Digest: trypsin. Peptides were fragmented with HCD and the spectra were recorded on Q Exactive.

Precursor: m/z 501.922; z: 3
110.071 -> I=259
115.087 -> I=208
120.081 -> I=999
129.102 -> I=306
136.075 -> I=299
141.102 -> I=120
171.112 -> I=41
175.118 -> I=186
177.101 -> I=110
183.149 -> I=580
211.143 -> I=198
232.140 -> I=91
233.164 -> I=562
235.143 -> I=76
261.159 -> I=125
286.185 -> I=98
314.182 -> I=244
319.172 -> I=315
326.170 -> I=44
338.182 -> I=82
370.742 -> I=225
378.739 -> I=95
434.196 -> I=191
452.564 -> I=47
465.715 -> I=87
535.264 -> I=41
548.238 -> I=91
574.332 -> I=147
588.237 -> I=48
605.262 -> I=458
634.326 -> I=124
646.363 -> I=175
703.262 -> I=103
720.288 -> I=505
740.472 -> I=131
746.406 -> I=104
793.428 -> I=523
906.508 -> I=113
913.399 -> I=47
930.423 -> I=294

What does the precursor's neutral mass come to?
M = (m/z − 1.00728) × 3 = 1502.744 Da.

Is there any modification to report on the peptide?
Yes, report a diglycine remnant of ubiquitin on K3.

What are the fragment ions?
120.081 (Imm-F); 175.118 (y1); 183.149 (int(PL-CO)); 211.143 (int(PL)); 232.140 (y2); 233.164 (a2); 261.159 (b2); 286.185 (int(K[GG]A-CO)); 314.182 (int(K[GG]A)); 319.172 (y3); 326.170 (int(PLD)); 434.196 (y4); 465.715 (y9 2+); 548.238 (y5); 574.332 (b4); 588.237 (y6-NH3); 605.262 (y6); 703.262 (y7-NH3); 720.288 (y7); 913.399 (y9-NH3); 930.423 (y9)

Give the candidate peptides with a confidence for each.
{"FLK[GG]APLDGNDSGR": "99%"}

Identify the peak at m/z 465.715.
The signal at m/z 465.715 is annotated y9 2+: the last 9 residues (PLDGNDSGR), charge 2+.

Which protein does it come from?
Bromodomain adjacent to zinc finger domain protein 1A (Baz1a, O88379), residues 1096 to 1108.

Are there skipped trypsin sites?
No site was missed.